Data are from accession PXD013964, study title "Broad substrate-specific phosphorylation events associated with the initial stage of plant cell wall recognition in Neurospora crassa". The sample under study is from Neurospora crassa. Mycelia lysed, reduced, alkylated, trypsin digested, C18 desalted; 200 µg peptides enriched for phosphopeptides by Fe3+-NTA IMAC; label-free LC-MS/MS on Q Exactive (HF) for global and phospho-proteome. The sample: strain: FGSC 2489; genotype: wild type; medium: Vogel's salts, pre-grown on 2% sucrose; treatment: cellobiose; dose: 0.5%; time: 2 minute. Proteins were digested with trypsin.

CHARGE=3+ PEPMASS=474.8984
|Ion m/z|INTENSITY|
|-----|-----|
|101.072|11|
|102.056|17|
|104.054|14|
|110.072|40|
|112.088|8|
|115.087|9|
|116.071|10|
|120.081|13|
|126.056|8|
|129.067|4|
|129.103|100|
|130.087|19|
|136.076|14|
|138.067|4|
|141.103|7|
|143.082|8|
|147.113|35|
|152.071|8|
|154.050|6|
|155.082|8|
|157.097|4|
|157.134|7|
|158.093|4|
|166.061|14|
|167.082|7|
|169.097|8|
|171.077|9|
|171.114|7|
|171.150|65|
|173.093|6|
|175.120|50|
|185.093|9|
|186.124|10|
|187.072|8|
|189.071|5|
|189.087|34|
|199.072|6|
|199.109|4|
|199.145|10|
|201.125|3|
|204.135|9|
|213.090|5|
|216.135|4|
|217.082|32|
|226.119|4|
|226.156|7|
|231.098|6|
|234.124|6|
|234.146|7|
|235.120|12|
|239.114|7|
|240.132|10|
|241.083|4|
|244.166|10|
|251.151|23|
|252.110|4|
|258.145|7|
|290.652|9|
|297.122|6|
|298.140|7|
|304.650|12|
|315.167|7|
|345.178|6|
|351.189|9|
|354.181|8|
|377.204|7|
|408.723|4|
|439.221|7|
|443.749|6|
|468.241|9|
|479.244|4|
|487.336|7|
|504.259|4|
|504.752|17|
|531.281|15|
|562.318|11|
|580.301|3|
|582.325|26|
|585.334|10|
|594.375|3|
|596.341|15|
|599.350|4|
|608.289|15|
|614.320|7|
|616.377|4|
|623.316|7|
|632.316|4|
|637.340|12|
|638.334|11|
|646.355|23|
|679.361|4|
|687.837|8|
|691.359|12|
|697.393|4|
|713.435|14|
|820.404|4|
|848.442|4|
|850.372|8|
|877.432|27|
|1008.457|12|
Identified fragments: {"imm(E)": 102.06, "imm(M)": 104.05, "y1-H2O": 129.10, "y1-NH3": 130.09, "y1": 147.11, "a2": 171.15, "b2": 199.15, "y2-H2O": 258.15, "y3": 377.20, "y8^2+": 439.22, "y5": 562.32, "y6": 691.36, "y7": 820.40, "y8": 877.43, "y9": 1008.46}
Peptide: VVSEMGEEGKTEK
ID confidence: almost certain, 99%
Next best: nothing close
Modifications: none; Formula: C58H99N15O24S; Theoretical neutral mass: 1421.6708 Da; Mass error: +1.8 ppm; Intensity explained: 30%; Bonds covered: 8 of 12; Protein's organism: Neurospora crassa; Observed mass: 1421.673 Da; Stretches of unproven order: S3-E4, G9-K10, T11-E12